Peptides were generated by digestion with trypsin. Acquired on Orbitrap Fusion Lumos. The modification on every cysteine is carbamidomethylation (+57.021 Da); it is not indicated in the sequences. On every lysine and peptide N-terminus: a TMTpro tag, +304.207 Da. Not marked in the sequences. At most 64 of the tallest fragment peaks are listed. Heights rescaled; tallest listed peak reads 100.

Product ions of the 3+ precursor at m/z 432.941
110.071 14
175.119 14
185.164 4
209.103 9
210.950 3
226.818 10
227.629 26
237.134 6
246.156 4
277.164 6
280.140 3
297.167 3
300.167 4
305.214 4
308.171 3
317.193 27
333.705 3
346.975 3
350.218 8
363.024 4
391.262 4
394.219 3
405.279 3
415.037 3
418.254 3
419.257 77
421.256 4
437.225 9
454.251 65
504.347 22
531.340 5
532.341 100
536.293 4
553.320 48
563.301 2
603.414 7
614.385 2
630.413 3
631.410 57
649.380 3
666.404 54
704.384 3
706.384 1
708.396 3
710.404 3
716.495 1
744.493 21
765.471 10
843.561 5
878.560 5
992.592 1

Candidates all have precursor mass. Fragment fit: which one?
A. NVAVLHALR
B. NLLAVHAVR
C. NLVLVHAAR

Option C. A count of matched b and y ions gives 3 for A, 5 for B and 16 for C.

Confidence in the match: secure
Fragment matches: {"532.341": "b2", "419.257": "b1", "454.251": "y4", "631.410": "b3", "666.404": "y6", "553.320": "y5", "317.193": "y3", "227.629": "y4²⁺", "504.347": "a2", "744.493": "b4", "110.071": "Imm-H", "175.119": "y1", "765.471": "y7", "209.103": "HA internal", "437.225": "y4-NH3", "350.218": "LVH internal", "603.414": "a3", "237.134": "VH internal", "277.164": "y5²⁺", "878.560": "y8", "843.561": "b5", "305.214": "cleaved tag", "246.156": "y2", "391.262": "a1", "536.293": "y5-NH3", "300.167": "y3-NH3", "421.256": "LVHA internal", "308.171": "VHA internal", "333.705": "y6²⁺", "280.140": "HAA internal", "649.380": "y6-NH3", "614.385": "b3-NH3", "716.495": "a4"}